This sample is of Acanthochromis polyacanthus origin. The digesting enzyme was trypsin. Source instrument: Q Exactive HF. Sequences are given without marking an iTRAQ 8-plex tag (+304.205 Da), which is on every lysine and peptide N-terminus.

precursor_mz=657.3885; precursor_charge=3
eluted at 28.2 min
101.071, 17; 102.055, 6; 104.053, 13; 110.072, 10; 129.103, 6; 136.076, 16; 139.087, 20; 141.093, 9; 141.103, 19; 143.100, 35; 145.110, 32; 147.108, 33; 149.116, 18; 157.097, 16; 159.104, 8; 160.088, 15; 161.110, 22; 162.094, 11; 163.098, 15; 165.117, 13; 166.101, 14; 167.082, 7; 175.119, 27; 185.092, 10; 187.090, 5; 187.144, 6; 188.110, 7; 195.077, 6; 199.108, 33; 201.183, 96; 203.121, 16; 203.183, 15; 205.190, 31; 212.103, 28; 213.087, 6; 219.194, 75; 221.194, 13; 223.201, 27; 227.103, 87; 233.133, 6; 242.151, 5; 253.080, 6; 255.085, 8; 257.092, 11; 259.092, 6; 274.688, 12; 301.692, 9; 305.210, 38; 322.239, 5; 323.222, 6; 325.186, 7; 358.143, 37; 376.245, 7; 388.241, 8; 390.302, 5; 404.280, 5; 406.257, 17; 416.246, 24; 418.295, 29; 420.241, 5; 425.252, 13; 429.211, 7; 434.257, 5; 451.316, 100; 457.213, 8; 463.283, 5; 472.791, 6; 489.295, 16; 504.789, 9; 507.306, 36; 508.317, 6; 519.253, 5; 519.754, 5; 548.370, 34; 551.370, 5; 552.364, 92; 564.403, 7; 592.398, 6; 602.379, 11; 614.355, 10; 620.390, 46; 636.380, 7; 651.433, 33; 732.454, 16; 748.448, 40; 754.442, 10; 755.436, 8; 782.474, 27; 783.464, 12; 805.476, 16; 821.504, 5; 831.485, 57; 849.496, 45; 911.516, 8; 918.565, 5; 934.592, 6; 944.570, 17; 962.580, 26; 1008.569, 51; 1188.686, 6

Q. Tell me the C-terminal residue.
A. Lysine [K].

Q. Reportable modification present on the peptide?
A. No, nothing to report.

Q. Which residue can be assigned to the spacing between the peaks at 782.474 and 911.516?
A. Subtraction gives 129.042, which matches the residue mass of glutamate (E) (129.043).

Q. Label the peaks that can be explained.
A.
y1 +K 451.316
y2 +T 552.364
y3 +V 651.433
y4 +M 782.474
y5 +E 911.516
y6 +P 1008.569
y6^2+ 504.789
b1 +T 406.257
b2 +T 507.306
b3 +L 620.390
b4 +Q 748.448
b5 +T 849.496
b6 +L 962.580
b2-18 489.295
b3-18 602.379
b5-18 831.485
b6-18 944.570
a3 592.398
a5 821.504
int(PEM) 358.143
int(PEMV) 457.213
immonium Q 101.071
immonium E 102.055
immonium M 104.053
whole tag 305.210

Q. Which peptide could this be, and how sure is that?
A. TTLQTLPEMVTK (near certain)

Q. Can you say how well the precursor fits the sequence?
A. Taking 657.3866 as the calculated m/z, the error equals +2.9 ppm.